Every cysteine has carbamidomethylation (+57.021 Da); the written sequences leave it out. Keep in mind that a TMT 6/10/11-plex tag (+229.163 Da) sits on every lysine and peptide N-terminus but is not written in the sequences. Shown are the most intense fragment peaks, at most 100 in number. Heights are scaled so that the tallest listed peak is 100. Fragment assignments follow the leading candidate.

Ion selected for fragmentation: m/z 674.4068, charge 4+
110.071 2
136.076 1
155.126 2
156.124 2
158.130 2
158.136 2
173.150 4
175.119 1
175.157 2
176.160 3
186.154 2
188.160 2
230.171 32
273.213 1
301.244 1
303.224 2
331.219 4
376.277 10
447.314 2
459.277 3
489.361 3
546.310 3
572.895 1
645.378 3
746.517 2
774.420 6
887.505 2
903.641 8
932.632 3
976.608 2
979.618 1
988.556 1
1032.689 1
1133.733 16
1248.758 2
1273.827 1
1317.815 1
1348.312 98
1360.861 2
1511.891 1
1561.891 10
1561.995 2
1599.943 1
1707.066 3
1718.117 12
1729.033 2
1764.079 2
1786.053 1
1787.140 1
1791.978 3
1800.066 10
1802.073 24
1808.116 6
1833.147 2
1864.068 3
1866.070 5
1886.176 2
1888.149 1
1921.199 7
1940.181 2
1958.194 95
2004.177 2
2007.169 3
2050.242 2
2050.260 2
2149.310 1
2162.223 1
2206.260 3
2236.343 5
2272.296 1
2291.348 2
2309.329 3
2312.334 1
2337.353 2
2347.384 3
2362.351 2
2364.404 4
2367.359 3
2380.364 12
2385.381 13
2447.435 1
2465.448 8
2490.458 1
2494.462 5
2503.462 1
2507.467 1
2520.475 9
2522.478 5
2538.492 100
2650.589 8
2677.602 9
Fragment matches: 230.171 [whole tag] | 1133.733 [y6] | 1561.891 [b10] | 376.277 [y1] | 903.641 [y4] | 1921.199 [y11] | 774.420 [b5] | 1808.116 [y10] | 2236.343 [y14] | 2364.404 [y15] | 331.219 [b1] | 645.378 [b4] | 2347.384 [y15-NH3] | 489.361 [y2] | 1707.066 [y9] | 459.277 [b2] | 2206.260 [b14] | 546.310 [b3] | 1791.978 [b12] | 887.505 [b6] | 1248.758 [y7] | 2050.242 [y12] | 303.224 [a1] | 2149.310 [y13] | 1032.689 [y5] | 988.556 [b7]
Peptide: TQSVEITKTDTEGKIK (0.99)
Modifications: only the fixed ones
Formula: C107[13C]16H212N24[15N]4O37
Calculated monoisotopic mass: 2693.5986 Da
Error: -0.2 ppm
Bonds covered: 13 of 15
Source protein: CD2-associated protein (CD2AP, Q9Y5K6)
Order not fixed by the main ion series: K8-T9, G13-K14

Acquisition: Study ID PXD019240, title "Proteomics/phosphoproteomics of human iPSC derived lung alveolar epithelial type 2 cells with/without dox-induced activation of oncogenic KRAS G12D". This sample is of Homo sapiens origin. Experimental condition: strain: iPSC line with NKX2-1 GFP and SFTPC tdTomato reporters; material: iPSC-derived alveolar epithelial type 2 cells; genotype: doxycycline-inducible KRAS G12D in AAVS1; extract: whole proteome; tmt mix: doxycycline vs vehicle. Enzyme: trypsin. Data acquired on Q Exactive HF-X. Charge deconvolution was applied to those fragments whose charge was readable.